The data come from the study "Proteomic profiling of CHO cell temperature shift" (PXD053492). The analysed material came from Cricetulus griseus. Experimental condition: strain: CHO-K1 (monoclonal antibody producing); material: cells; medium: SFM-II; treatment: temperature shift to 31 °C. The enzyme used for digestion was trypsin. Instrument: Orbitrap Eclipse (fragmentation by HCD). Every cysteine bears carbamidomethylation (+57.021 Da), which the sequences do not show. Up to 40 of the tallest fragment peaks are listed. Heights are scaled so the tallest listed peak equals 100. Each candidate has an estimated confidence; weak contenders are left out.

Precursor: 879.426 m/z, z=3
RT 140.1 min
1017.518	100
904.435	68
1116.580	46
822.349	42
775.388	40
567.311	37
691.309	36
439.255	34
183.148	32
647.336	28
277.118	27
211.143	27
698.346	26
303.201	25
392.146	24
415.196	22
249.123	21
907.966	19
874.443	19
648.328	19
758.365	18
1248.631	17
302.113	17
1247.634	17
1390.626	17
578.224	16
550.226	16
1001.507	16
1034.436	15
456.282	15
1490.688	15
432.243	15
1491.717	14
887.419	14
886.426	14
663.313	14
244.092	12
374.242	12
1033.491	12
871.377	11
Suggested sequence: FEDWLMPILDQ(+0.98)MVLEQNTEGVK
How sure: medium, 65%
Competing matches: FEDWLMPILDQMVLEQNTEGVK selected as M+1 [very low, 30%]
Deamidation and a 13C precursor both add about 1 Da.
Neutral mass: 2635.256 Da
Peak annotations, taking the likeliest candidate: y3 = 303.201, y4 = 432.243, y6 = 647.336, y7 = 775.388, y8 = 904.435, y9 = 1017.518, y10 = 1116.580, y11 = 1247.634, y13 = 1491.717, y16++ = 907.966, b2 = 277.118, b3 = 392.146, b4 = 578.224, b5 = 691.309, b6 = 822.349, y7-NH3 = 758.365, y8-H2O = 886.426, y8-NH3 = 887.419, a2 = 249.123, a4 = 550.226, a5 = 663.313, PI-CO internal = 183.148, PI internal = 211.143, DW internal = 302.113, DWL internal = 415.196, PILD internal = 439.255, y11 iso1 = 1248.631